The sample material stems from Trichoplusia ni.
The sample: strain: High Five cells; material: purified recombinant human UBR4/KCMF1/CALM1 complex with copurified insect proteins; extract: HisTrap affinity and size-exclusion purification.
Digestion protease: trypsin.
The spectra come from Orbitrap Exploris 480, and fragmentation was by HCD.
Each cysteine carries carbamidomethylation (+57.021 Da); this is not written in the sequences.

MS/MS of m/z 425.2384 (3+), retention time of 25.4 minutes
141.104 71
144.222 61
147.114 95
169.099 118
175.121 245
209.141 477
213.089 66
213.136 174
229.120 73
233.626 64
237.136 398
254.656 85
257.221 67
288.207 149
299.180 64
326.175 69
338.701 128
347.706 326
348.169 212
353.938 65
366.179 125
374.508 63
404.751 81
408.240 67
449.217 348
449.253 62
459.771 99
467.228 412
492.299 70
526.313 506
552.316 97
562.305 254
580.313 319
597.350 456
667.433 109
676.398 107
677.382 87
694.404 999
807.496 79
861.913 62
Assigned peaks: 175.12 y1 +R, 288.21 y2 +I, 213.14 y3^2 +H, 526.31 y4 +T, 597.35 y5 +A, 299.18 y5^2, 694.40 y6 +P, 347.71 y6^2, 807.50 y7 +L, 237.14 b2 +HV, 366.18 b3 +E, 467.23 b4 +T, 580.31 b5 +L, 408.24 y3-NH3, 254.66 y4-H2O^2, 676.40 y6-H2O, 677.38 y6-NH3, 338.70 y6-H2O^2, 348.17 b3-H2O, 449.22 b4-H2O, 562.31 b5-H2O, 209.14 a2, 552.32 a5, 141.10 PA-CO internal, 169.10 PA internal, 229.12 VE internal
Candidates:
- HVETLPATHIR 0.99
Explained intensity: 86% | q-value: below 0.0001 | Protein's organism: Trichoplusia ni | Observed mass: 1272.693 Da